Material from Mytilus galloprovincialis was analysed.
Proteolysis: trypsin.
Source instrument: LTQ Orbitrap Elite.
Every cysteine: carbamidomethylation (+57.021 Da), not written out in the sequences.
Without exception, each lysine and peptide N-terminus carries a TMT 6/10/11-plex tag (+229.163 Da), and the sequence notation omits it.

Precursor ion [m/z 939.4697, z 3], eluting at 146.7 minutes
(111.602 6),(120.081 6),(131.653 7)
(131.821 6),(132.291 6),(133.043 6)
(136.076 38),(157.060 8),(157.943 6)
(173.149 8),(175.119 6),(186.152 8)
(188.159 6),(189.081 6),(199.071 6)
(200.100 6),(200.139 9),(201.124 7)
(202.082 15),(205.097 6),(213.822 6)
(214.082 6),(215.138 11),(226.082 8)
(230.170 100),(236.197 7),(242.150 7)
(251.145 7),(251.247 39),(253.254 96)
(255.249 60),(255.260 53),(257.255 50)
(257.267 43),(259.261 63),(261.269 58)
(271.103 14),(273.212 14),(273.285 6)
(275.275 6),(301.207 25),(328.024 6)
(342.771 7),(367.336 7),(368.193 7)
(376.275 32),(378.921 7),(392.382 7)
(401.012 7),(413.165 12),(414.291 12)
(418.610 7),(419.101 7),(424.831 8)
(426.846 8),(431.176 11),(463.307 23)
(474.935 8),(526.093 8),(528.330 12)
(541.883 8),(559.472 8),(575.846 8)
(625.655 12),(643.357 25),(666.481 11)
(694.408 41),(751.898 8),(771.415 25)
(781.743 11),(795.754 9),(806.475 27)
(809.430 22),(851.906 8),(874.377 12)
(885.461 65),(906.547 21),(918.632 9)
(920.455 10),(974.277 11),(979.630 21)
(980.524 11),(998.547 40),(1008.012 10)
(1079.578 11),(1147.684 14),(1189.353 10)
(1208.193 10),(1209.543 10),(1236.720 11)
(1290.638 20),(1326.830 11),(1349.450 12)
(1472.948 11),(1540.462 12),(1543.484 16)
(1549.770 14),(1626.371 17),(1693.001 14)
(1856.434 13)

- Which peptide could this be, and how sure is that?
  AINDQNLYEIQNAYENGFNK
ID confidence: 0.90

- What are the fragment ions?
  cleaved tag = 230.170, b6 = 885.461, y4 = 694.408, b7 = 998.547, immonium Y = 136.076, y1 = 376.275, b1 = 301.207, b5 = 771.415, b4 = 643.357, b9 = 1290.638, a1 = 273.212, b3 = 528.330, b2 = 414.291, b7-H2O = 980.524, immonium F = 120.081

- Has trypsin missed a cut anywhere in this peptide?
  Missed sites: 0.

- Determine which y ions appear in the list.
  y1 and y4.

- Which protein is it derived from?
  Eukaryotic translation initiation factor 3 subunit L (MGAL_10B042192, A0A8B6FQN1), residues 57 to 76 (other genes whose proteins hold it: 1).

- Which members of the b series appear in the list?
  b1, b2, b3, b4, b5, b6, b7 and b9.